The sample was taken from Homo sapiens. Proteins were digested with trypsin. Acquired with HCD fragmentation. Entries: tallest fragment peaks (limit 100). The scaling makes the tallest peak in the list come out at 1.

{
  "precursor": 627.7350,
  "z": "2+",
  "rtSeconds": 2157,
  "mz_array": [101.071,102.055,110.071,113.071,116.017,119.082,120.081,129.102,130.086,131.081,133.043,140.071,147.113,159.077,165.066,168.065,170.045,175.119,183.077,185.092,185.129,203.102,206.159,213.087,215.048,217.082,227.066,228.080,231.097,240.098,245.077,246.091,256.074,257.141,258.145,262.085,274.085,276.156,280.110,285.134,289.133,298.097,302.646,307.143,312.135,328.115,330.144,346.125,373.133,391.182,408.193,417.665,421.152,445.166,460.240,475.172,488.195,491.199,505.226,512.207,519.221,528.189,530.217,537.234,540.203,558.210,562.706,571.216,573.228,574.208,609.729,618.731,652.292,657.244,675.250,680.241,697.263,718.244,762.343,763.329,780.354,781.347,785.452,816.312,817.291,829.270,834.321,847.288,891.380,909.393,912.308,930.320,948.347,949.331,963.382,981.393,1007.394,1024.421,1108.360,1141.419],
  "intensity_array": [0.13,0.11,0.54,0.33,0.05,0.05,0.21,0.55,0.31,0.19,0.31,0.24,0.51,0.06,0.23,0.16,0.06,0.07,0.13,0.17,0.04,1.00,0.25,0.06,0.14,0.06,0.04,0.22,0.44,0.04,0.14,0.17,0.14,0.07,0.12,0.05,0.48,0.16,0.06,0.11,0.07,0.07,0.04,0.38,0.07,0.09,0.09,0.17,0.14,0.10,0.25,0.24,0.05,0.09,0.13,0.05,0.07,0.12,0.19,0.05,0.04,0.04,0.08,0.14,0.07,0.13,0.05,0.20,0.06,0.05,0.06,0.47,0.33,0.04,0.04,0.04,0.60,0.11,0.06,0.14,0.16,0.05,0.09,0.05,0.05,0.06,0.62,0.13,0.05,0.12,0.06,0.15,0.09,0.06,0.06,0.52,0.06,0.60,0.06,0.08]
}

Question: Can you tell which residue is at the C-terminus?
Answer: Residue: lysine (K).

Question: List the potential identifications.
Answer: (ac)-AC(cam)FHC(cam)ETC(cam)K
Certainty: secure

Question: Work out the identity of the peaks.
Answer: 102.055 imm E | 110.071 imm H | 120.081 imm F | 129.102 y1-H2O+ | 130.086 y1-NH3+ | 133.043 imm C(cam) | 147.113 y1+ | 246.091 a2+ | 256.074 b2-H2O+ | 257.141 int FH-CO | 262.085 int TC(cam) | 274.085 b2+ | 285.134 int FH | 289.133 y2-H2O+ | 298.097 int HC(cam) | 307.143 y2+ | 408.193 y3+ | 417.665 y6++ | 421.152 b3+ | 445.166 int C(cam)FH | 491.199 y7++ | 519.221 y4-H2O+ | 528.189 int HC(cam)ET | 530.217 a4+ | 537.234 y4+ | 540.203 b4-H2O+ | 558.210 b4+ | 562.706 y8-NH3++ | 571.216 y8++ | 574.208 int FHC(cam)E | 618.731 prec-H2O++ | 680.241 y5-NH3+ | 697.263 y5+ | 718.244 b5+ | 816.312 y6-H2O+ | 817.291 y6-NH3+ | 829.270 b6-H2O+ | 834.321 y6+ | 847.288 b6+ | 930.320 b7-H2O+ | 963.382 y7-H2O+ | 981.393 y7+ | 1108.360 b8+ | 1141.419 y8+
Likely co-fragmented peptide: TEDEQFNDEK [z=2] - 231.097 b2+ | 276.156 y2+ | 346.125 b3+ | 391.182 y3+ | 505.226 y4+ | 652.292 y5+ | 780.354 y6+ | 909.393 y7+ | 1024.421 y8+